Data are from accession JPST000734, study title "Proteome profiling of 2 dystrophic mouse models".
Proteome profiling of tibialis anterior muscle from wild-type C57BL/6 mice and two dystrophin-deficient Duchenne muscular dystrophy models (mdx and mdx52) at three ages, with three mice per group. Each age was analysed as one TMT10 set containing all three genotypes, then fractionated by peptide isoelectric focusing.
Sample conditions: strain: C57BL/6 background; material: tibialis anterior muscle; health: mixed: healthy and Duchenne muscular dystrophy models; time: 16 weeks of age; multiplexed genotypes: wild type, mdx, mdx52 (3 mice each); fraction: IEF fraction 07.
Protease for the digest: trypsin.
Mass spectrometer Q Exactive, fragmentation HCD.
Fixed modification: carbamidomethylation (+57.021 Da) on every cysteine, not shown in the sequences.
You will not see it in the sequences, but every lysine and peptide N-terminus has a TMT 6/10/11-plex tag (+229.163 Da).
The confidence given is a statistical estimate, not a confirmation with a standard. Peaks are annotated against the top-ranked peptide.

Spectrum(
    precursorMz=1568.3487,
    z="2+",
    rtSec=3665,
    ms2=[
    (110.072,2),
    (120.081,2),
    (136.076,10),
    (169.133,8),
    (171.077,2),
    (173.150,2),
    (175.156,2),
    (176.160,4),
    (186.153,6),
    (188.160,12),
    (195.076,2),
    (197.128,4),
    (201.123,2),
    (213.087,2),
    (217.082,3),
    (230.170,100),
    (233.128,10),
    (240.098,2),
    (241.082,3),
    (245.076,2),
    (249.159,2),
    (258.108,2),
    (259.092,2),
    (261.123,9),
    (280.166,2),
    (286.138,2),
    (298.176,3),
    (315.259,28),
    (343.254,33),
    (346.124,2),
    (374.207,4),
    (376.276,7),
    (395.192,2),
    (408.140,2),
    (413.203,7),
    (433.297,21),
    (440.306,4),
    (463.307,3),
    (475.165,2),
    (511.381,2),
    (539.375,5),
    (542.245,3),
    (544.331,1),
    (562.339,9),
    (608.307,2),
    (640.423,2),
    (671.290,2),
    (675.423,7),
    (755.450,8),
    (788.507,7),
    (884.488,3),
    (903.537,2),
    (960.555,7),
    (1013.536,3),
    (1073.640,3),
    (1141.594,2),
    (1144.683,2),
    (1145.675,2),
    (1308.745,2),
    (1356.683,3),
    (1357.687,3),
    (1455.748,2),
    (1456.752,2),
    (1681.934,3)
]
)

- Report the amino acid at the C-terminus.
  Lysine (K).

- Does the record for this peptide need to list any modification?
  No modifications to list.

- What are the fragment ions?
  y1+ 376.276, y2+ 433.297, y3+ 562.339, y4+ 675.423, y5+ 788.507, y6+ 903.537, y7+ 960.555, y8+ 1073.640, y9+ 1144.683, b1+ 343.254, b2+ 440.306, b3+ 539.375, b4+ 640.423, b5+ 755.450, b6+ 884.488, b7+ 1013.536, b8+ 1141.594, b10+ 1356.683, b11+ 1455.748, y3-H2O+ 544.331, a1+ 315.259, a3+ 511.381, internal PV-CO 169.133, internal PV 197.128, internal VT 201.123, internal TD 217.082, internal PY-CO 233.128, internal EQ-H2O 240.098, internal EE-H2O 241.082, internal DE 245.076, internal EQ 258.108, internal EE 259.092, internal PY 261.123, internal PVT-H2O 280.166, internal IGD 286.138, internal PVT 298.176, internal TDE 346.124, internal PYI 374.207, internal PVTD 413.203, internal TDEE 475.165, internal PVTDE 542.245, internal PYIYA 608.307, internal PVTDEE 671.290, imm Y 136.076, cleaved tag 230.170, b10+ isotope 1357.687, b11+ isotope 1456.752

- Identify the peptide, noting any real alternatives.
  IPVTDEEQTNVPYIYAIGDILEGK 99%